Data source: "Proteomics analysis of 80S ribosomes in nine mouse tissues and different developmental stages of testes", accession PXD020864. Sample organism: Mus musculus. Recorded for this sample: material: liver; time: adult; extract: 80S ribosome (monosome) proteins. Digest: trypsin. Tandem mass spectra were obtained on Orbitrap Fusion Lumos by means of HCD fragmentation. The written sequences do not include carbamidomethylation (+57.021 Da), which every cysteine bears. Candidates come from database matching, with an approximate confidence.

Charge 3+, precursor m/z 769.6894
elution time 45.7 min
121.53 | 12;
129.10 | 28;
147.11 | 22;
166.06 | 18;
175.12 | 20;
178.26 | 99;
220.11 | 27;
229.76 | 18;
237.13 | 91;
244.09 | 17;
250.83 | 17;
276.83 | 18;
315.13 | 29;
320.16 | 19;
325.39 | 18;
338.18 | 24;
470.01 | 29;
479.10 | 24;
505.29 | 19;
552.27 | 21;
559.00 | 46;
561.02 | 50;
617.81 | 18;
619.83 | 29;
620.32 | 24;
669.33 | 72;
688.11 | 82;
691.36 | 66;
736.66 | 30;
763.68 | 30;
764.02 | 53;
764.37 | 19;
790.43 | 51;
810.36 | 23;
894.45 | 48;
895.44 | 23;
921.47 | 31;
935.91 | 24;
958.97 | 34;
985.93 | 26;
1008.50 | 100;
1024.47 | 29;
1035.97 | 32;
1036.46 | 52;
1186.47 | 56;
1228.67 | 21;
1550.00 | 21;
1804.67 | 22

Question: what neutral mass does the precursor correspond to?
It is 2306.046 Da, since (m/z − 1.00728) × 3 gives that value.

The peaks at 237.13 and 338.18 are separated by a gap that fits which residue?
The two peaks differ by 101.05; this matches threonine (T), residue mass 101.05.

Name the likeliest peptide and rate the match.
#1 VHTVDEECSELSMVADKTEK - 99%

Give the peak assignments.
147.11 [y1]; 505.29 [y4]; 620.32 [y5]; 691.36 [y6]; 790.43 [y7]; 921.47 [y8]; 1008.50 [y9]; 669.33 [y12^2]; 935.91 [y16^2]; 1035.97 [y18^2]; 736.66 [y19^3]; 237.13 [b2]; 338.18 [b3]; 552.27 [b5]; 810.36 [b7]; 1186.47 [b10]; 129.10 [y1-H2O]; 763.68 [precursor-H2O^3]; 764.02 [precursor-NH3^3]